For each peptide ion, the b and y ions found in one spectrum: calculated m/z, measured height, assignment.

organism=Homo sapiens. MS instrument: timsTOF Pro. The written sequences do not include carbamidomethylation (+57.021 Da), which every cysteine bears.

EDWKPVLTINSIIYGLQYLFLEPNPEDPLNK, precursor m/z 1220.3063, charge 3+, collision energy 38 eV
812.415 → 804 = y7+
1023.511 → 548 = y9+
1067.565 → 658 = b18++
1124.107 → 999 = b19++
1152.553 → 317 = y10+

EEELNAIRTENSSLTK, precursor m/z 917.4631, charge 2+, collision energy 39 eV
361.245 → 999 = y3+
388.135 → 910 = b3+
615.262 → 702 = b5+
686.299 → 475 = b6+
799.383 → 574 = b7+

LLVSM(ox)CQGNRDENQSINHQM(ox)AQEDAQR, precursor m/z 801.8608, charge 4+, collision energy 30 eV
227.175 → 573 = b2+
326.244 → 602 = b3+
374.215 → 298 = y3+
409.194 → 999 = y7++
413.276 → 140 = b4+
482.711 → 567 = y8++
489.242 → 444 = y4+
560.311 → 502 = b5+
615.270 → 561 = y10++
672.292 → 654 = y11++
720.342 → 350 = b6+
728.833 → 795 = y12++
772.350 → 520 = y13++
817.380 → 380 = y7+
836.379 → 497 = y14++
1092.474 → 228 = y9+

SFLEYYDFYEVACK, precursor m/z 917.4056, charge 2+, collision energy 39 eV
235.108 → 258 = b2+
307.143 → 225 = y2+
348.192 → 999 = b3+
378.181 → 276 = y3+
477.234 → 189 = b4+
477.249 → 247 = y4+
606.292 → 240 = y5+
640.298 → 349 = b5+
769.355 → 323 = y6+
803.361 → 254 = b6+
916.423 → 145 = y7+
918.388 → 247 = b7+
1031.450 → 254 = y8+
1065.456 → 153 = b8+
1194.514 → 193 = y9+
1357.562 → 102 = b10+

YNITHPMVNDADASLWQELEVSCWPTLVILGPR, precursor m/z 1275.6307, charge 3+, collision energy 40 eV
272.172 → 808 = y2+
329.193 → 999 = y3+
442.277 → 990 = y4+
555.361 → 912 = y5+
629.304 → 226 = b5+
1100.012 → 78 = b19++
1151.693 → 591 = y10+
1214.068 → 513 = b21++

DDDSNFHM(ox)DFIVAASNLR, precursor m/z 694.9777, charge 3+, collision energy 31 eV
346.088 → 490 = b3+
365.714 → 999 = y7++
489.278 → 402 = y4+
560.315 → 226 = y5+
620.714 → 936 = b10++
631.352 → 559 = y6+
677.256 → 427 = b11++
694.231 → 521 = b6+
695.351 → 773 = y12++
730.421 → 258 = y7+
797.828 → 402 = b14++
843.505 → 220 = y8+
926.936 → 465 = y16++
1093.353 → 339 = b9+

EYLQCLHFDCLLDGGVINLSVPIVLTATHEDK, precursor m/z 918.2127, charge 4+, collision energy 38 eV
293.113 → 519 = b2+
406.197 → 455 = b3+
528.241 → 295 = y4+
534.256 → 999 = b4+
603.766 → 935 = b9++
612.335 → 557 = y11++
629.289 → 416 = y5+
683.781 → 743 = b10++
705.385 → 659 = y13++
801.374 → 416 = y7+
807.371 → 506 = b6+
818.949 → 397 = y15++
875.491 → 391 = y16++
911.400 → 833 = b15++
914.458 → 416 = y8+
960.935 → 890 = b16++
982.047 → 506 = y19++
1013.526 → 878 = y9+
1039.560 → 314 = y20++
1091.498 → 551 = b8+
1223.663 → 826 = y11+
1290.173 → 871 = y24++
1322.731 → 282 = y12+
1409.763 → 340 = y13+
1592.724 → 64 = b12+

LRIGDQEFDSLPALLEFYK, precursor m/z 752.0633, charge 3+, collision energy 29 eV
490.776 → 999 = y8++
537.764 → 576 = b9++
555.325 → 264 = b5+
581.280 → 975 = b10++
637.822 → 129 = b11++
699.371 → 490 = y5+
812.426 → 502 = b7+
883.492 → 490 = y7+
899.473 → 466 = b16++
980.545 → 141 = y8+
1074.521 → 319 = b9+
1180.661 → 270 = y10+

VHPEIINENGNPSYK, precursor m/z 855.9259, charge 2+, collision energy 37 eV
310.176 → 748 = y2+
463.230 → 999 = b4+
494.261 → 478 = y4+
576.314 → 288 = b5+
689.398 → 276 = b6+
803.441 → 147 = b7+
908.411 → 748 = y8+
1022.454 → 251 = y9+
1248.622 → 466 = y11+
1474.717 → 55 = y13+

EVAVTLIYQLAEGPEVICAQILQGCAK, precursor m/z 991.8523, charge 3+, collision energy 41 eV
399.224 → 832 = b4+
435.202 → 999 = y4+
676.345 → 568 = y6+
726.440 → 186 = b7+
789.429 → 451 = y7+
889.503 → 911 = b8+
917.487 → 372 = y8+

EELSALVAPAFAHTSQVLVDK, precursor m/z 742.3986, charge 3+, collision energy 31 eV
259.092 → 246 = b2+
262.140 → 316 = y2+
372.177 → 355 = b3+
459.209 → 480 = b4+
474.292 → 297 = y4+
530.246 → 324 = b5+
622.835 → 605 = y11++
643.330 → 343 = b6+
658.354 → 433 = y12++
706.880 → 355 = y13++
742.398 → 999 = b7+
742.399 → 460 = y14++
788.451 → 554 = y7+
791.933 → 496 = y15++
813.435 → 332 = b8+
848.475 → 304 = y16++
883.994 → 402 = y17++
889.499 → 203 = y8+
927.510 → 35 = y18++
984.052 → 484 = y19++

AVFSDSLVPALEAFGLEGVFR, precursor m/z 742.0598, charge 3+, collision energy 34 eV
421.256 → 809 = y3+
478.277 → 658 = y4+
520.240 → 341 = b5+
607.320 → 936 = y5+
619.332 → 706 = y11++
703.377 → 634 = y13++
720.356 → 484 = b7+
720.404 → 999 = y6+
777.425 → 396 = y7+
819.425 → 190 = b8+
924.494 → 206 = y8+
1124.573 → 341 = y10+
1405.747 → 571 = y13+

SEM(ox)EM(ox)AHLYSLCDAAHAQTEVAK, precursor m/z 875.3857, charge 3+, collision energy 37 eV
442.235 → 561 = y8++
675.367 → 875 = y6+
711.232 → 694 = b6+
746.404 → 900 = y7+
750.859 → 999 = y14++
832.391 → 438 = y15++
848.291 → 165 = b7+
883.463 → 619 = y8+
888.933 → 743 = y16++
975.395 → 471 = b17++